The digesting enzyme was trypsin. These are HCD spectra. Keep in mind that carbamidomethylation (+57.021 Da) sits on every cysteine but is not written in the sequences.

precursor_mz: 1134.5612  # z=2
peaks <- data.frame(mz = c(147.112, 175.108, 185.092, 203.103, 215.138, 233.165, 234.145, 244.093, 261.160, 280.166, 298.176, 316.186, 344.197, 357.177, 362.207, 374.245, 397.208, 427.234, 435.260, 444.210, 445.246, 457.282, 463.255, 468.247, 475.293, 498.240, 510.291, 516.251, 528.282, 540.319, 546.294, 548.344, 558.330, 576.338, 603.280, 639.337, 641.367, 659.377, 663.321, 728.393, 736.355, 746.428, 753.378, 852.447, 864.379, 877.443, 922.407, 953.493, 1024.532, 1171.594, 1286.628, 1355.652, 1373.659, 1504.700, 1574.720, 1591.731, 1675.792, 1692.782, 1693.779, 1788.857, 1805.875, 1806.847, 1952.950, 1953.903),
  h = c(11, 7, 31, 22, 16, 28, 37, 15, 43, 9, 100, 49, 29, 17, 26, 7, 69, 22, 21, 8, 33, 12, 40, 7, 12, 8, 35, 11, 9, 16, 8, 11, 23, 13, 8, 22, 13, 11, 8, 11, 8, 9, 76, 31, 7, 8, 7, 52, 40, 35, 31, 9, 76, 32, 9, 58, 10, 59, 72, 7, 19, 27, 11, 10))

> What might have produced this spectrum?
TTIFLTSMSDFATVNEIYSK
Estimated confidence: very high

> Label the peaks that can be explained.
ion	m/z
y1 +K	147.112
y2 +S	234.145
y3 +Y	397.208
y4 +I	510.291
y5 +E	639.337
y6 +N	753.378
y7 +V	852.447
y8 +T	953.493
y9 +A	1024.532
y10 +F	1171.594
y11 +D	1286.628
y12 +S	1373.659
y13 +M	1504.700
y14 +S	1591.731
y15 +T	1692.782
y16 +L	1805.875
b2 +TT	203.103
b3 +I	316.186
b4 +F	463.255
b5 +L	576.338
y6-17	736.355
y12-18	1355.652
b2-18	185.092
b3-18	298.176
b4-18	445.246
b5-18	558.330
b6-18	659.377
b8-18	877.443
a2	175.108
a4	435.260
a5	548.344
int(TI)	215.138
int(IF-28)	233.165
int(NE)	244.093
int(IF)	261.160
int(TIF-18)	344.197
int(NEI)	357.177
int(TIF)	362.207
int(IFL)	374.245
int(TVNE)	444.210
int(TIFL)	475.293
y15 isotope	1693.779

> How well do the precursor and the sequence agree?
Calculation gives m/z 1134.5589, hence an error of +2.1 ppm.

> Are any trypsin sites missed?
No missed cleavages.

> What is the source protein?
Putative translation initiation inhibitor (tdcF, Q6MM76, Bdellovibrio bacteriovorus), residues 75 to 94.